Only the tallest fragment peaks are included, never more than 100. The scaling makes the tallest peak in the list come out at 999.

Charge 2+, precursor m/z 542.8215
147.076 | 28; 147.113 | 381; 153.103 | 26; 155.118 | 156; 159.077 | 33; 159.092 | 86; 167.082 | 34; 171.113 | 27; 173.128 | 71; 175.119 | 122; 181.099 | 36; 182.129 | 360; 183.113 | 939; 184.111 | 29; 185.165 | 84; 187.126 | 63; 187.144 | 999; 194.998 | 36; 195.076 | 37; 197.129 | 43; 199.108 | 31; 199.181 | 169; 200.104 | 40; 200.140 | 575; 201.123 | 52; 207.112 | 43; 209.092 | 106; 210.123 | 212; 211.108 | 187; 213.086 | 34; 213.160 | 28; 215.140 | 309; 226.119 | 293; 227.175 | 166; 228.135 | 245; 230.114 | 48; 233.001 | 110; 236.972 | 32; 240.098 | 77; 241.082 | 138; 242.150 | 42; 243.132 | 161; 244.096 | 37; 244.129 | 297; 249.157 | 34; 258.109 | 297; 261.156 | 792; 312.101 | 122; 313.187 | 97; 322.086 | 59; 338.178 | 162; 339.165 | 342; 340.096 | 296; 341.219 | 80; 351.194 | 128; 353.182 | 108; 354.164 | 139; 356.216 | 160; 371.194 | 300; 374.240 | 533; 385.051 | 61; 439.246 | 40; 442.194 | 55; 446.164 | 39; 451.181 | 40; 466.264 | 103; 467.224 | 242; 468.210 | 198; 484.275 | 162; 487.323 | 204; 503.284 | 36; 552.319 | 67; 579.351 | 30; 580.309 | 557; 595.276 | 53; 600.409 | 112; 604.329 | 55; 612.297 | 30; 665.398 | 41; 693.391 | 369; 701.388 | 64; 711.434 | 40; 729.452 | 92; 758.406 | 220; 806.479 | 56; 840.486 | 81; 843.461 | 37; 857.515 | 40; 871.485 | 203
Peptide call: QVQELIINK [confident]
Molecular formula: C48H85N13O15; Precursor mass error: -0.3 ppm; Protein: Symplekin (SYMPK, Q92797); Protein positions: 57-65; Taxon: Homo sapiens; Observed mass: 1083.628 Da
Fragment annotation:
147.113 y1
261.156 y2
374.240 y3
487.323 y4
600.409 y5
729.452 y6
857.515 y7
228.135 b2
244.129 y2-NH3
711.434 y6-H2O
840.486 y7-NH3
210.123 b2-H2O
211.108 b2-NH3
339.165 b3-NH3
467.224 b4-H2O
468.210 b4-NH3
580.309 b5-H2O
693.391 b6-H2O
806.479 b7-H2O
200.140 a2
199.181 internal LI-CO
215.140 internal EL-CO
227.175 internal LI
230.114 internal QE-CO
240.098 internal QE-H2O
243.132 internal EL
258.109 internal QE
341.219 internal IIN
353.182 internal QEL-H2O
356.216 internal ELI
371.194 internal QEL
484.275 internal QELI

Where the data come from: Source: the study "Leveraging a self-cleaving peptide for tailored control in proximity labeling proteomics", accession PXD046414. The biological source of the sample is Homo sapiens. Recorded for this sample: material: cells; extract: streptavidin pull-down of biotinylated proteins. The protease used was trypsin. The data come from Q Exactive HF. The software merged each recognised isotope cluster into one peak at charge 1.